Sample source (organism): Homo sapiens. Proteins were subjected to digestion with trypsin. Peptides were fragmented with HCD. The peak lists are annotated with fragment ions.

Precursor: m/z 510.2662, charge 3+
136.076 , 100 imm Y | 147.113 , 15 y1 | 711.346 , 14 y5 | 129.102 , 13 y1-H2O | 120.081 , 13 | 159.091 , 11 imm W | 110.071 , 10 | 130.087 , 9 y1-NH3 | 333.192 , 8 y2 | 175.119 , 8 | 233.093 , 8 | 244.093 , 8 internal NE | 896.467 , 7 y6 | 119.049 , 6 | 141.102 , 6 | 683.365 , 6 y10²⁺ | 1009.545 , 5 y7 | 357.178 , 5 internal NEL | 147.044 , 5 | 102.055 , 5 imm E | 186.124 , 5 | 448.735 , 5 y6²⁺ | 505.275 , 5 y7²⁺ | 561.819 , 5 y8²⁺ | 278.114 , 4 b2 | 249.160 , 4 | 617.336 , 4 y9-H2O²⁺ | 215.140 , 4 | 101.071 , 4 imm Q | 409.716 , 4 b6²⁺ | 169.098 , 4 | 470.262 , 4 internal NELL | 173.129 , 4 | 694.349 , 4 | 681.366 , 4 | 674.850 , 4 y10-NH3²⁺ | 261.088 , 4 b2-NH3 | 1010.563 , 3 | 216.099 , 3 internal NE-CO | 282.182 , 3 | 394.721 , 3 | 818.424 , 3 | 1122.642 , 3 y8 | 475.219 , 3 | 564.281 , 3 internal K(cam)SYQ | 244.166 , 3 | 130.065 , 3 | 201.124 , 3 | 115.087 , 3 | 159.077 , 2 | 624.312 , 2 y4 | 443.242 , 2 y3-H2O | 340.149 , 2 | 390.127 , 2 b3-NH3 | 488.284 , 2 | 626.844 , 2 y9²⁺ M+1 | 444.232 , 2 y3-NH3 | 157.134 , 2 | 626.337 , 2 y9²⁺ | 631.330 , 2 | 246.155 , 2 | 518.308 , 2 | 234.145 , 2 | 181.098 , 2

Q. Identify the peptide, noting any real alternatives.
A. {"YNELLK(cam)SYQWK": "90%"}

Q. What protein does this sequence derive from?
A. Clusterin (CLU, P10909), residues 341 to 351.

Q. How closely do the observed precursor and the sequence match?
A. Since the calculated m/z is 510.2647, the error works out to +3.0 ppm.